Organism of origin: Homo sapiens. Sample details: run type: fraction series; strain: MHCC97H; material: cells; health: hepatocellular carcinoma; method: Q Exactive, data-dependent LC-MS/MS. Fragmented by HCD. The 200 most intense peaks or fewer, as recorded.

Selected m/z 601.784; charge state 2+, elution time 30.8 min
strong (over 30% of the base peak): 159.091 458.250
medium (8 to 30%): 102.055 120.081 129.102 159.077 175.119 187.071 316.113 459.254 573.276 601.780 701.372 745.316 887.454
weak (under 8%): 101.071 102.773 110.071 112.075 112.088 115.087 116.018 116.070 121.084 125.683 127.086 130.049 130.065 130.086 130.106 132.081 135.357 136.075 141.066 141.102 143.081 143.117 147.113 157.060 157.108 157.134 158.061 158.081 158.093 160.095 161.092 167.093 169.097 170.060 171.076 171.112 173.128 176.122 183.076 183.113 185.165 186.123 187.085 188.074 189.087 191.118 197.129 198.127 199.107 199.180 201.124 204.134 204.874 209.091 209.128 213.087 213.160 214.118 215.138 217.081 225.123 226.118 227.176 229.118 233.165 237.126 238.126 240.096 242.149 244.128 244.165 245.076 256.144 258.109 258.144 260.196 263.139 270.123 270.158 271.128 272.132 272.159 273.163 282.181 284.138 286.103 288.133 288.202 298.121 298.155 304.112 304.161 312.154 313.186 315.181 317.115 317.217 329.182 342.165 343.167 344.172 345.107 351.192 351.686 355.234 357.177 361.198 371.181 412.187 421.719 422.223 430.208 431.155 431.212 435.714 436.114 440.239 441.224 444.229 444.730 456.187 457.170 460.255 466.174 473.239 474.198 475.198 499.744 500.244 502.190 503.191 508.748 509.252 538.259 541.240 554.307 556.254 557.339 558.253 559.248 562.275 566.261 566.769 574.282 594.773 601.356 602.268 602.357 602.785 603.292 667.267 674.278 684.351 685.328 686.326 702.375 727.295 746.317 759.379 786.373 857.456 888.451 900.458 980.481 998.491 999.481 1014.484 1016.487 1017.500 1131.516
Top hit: ADEWKDPWR
Est. probability: 99%
Other contenders: none close
Calculated monoisotopic mass: 1201.5516 Da
Protein's organism: Homo sapiens
Measured neutral mass: 1201.553 Da
Order not shown by the fragments: none
Interpreted peaks:
m/z 102.055: E immonium
m/z 112.088: R-NH3 immonium
m/z 157.108: y1-H2O
m/z 158.093: y1-NH3
m/z 159.077: a2
m/z 159.091: W immonium
m/z 160.095: W immonium M+1
m/z 175.119: y1
m/z 176.122: y1 M+1
m/z 187.071: b2
m/z 188.074: b2 M+1
m/z 213.087: internal DP
m/z 217.081: internal DE-CO
m/z 244.128: internal KD
m/z 245.076: internal DE
m/z 256.144: internal PW-CO
m/z 284.138: internal PW
m/z 315.181: internal WK
m/z 316.113: b3
m/z 317.115: b3 M+1
m/z 351.192: y5^2
m/z 361.198: y2
m/z 430.208: internal WKD
m/z 431.155: internal DEW
m/z 431.212: internal WKD M+1
m/z 435.714: y6-NH3^2
m/z 440.239: y3-H2O
m/z 441.224: y3-NH3
m/z 444.229: y6^2
m/z 444.730: y6^2 M+1
m/z 458.250: y3
m/z 459.254: y3 M+1
m/z 460.255: y3 M+2
m/z 474.198: a4
m/z 475.198: a4 M+1
m/z 499.744: y7-H2O^2
m/z 500.244: y7-H2O^2 M+1
m/z 502.190: b4
m/z 503.191: b4 M+1
m/z 508.748: y7^2
m/z 509.252: y7^2 M+1
m/z 556.254: y4-NH3
m/z 559.248: internal DEWK
m/z 566.261: y8^2
m/z 573.276: y4
m/z 574.282: y4 M+1
m/z 601.780: prec^2
m/z 684.351: y5-NH3
m/z 701.372: y5
m/z 702.375: y5 M+1
m/z 745.316: b6
m/z 746.317: b6 M+1
m/z 887.454: y6
m/z 888.451: y6 M+1
m/z 998.491: y7-H2O
m/z 1016.487: y7
m/z 1131.516: y8
Probable second peptide in the scan: TSDLTFAYER, charge 2, m/z 601.79; its peaks: b2 189.087, b3 304.112, y2 304.161, y4 538.259, y5 685.328, y6 786.373, y8 1014.484